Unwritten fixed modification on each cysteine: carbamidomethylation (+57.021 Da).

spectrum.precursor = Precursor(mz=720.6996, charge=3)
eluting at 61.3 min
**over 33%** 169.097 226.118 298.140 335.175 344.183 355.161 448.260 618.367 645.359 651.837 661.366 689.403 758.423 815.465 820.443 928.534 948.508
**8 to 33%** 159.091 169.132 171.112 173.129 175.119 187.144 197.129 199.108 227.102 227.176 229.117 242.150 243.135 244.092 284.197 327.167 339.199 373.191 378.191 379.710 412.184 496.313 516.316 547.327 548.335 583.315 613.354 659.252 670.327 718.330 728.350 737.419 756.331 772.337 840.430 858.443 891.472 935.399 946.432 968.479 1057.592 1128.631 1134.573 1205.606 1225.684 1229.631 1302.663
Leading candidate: GILMQDTVPAGEGAMAAVLGMK - 99%
Calculated monoisotopic mass: 2159.0789 Da
Error: -0.9 ppm
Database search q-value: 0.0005
Protein match: Malonyl CoA-acyl carrier protein transacylase (fabD, B0MI40)
Measured neutral mass: 2159.077 Da
Order not shown by the fragments: G1-I2, M4-V8, G11-E12, G20-K22
Ion assignments: 335.175 [y3+ +GMK], 448.260 [y4+ +L], 547.327 [y5+ +V], 618.367 [y6+ +A], 689.403 [y7+ +A], 820.443 [y8+ +M], 891.472 [y9+ +A], 948.508 [y10+ +G], 1134.573 [y12+ +GE], 1205.606 [y13+ +A], 1302.663 [y14+ +P], 651.837 [y14++], 171.112 [b2+ +GI], 284.197 [b3+ +L], 858.443 [b8+], 840.430 [b8-H2O+], 226.118 [PAG internal], 242.150 [AAV internal], 244.092 [GEG internal], 355.161 [PAGE internal], 373.191 [LMQ internal], 412.184 [PAGEG internal]

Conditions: The study's record names Anaerostipes caccae and Pseudoramibacter alactolyticus. Proteomics of the chain-elongating bacteria Pseudoramibacter alactolyticus and Anaerostipes caccae grown on lactate with added acetate. For P. alactolyticus, the effect of leaving out acetate on the soluble proteome was also tested by comparing cultures grown on lactate with and without acetate. Conditions of this sample: material: cells; time: mid-exponential phase. The digesting enzyme was trypsin. Spectra from Q Exactive, fragmentation method HCD.